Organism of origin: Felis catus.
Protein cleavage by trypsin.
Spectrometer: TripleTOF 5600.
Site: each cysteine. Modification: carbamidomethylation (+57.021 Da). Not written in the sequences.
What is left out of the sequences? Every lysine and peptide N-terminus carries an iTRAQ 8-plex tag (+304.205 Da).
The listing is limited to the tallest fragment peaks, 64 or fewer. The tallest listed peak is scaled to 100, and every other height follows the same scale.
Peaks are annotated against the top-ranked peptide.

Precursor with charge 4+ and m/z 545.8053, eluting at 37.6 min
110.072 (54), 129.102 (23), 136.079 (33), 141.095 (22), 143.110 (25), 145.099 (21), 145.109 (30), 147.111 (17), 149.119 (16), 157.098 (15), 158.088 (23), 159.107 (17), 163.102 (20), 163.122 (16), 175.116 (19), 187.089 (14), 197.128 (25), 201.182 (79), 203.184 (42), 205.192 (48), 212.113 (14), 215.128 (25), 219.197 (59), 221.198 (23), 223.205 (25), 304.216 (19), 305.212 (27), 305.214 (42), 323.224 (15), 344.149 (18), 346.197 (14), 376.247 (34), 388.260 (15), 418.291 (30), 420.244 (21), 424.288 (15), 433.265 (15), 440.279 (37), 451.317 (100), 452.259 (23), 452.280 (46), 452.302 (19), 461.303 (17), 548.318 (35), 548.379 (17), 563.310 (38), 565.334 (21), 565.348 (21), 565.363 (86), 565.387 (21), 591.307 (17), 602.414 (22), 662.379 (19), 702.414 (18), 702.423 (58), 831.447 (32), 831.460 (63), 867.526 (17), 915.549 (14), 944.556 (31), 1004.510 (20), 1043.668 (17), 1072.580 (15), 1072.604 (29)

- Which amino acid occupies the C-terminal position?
  Lysine, K.

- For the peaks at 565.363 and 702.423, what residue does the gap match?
  With a residue mass of 137.059, histidine (H) matches the gap of 137.060.

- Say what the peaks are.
  451.317 [y1 +K]; 452.280 [b1 +F]; 565.363 [b2 +L]; 702.423 [b3 +H]; 831.460 [b4 +E]; 944.556 [b5 +I]; 1072.604 [b6 +Q]; 424.288 [a1]; 110.072 [Imm-H]; 305.212 [cleaved tag]

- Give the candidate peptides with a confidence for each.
  FLHEIQLNCGVNK
Match probability: 0.99

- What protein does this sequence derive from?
  Rho GTPase activating protein 25 (ARHGAP25, A0ABI7XC87), residues 295 to 307.